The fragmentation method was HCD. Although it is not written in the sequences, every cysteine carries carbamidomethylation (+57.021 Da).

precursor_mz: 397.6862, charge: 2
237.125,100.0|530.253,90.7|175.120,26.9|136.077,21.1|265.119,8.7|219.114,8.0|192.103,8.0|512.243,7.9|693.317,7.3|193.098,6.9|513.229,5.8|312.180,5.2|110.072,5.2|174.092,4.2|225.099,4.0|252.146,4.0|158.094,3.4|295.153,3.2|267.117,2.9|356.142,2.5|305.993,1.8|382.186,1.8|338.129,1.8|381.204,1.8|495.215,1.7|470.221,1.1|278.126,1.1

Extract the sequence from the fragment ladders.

The uncharged mass of the precursor at m/z 397.6862 (2+) is 793.358 Da.

y ladder as read from the C-terminus, with water plus a proton (19.018) as the base:
y1 175.120: +156.102 = R
y2 312.180: +137.060 = H
y4 530.253: +218.073 = a gap that may be A + M(+15.99), or M + S (this step gives no order)
y5 693.317: +163.064 = Y
Intact peptide (MH+) less the final y ion: 101.05 = T

Putting the steps together: TY[218.073 Da]HR. This is not a full sequence.

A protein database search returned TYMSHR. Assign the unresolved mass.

- MS: calculated 218.073, observed 218.073
The peptide's calculated mass is 793.354 Da.

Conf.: 95%
Labelled peaks:
237.125 → a2
530.253 → y4
175.120 → y1
136.077 → immonium Y
265.119 → b2
512.243 → y4-H2O
693.317 → y5
513.229 → y4-NH3
312.180 → y2
110.072 → immonium H
225.099 → int. SH
158.094 → y1-NH3
295.153 → y2-NH3
356.142 → int. MSH
382.186 → y3-NH3
338.129 → int. MSH-H2O
381.204 → y3-H2O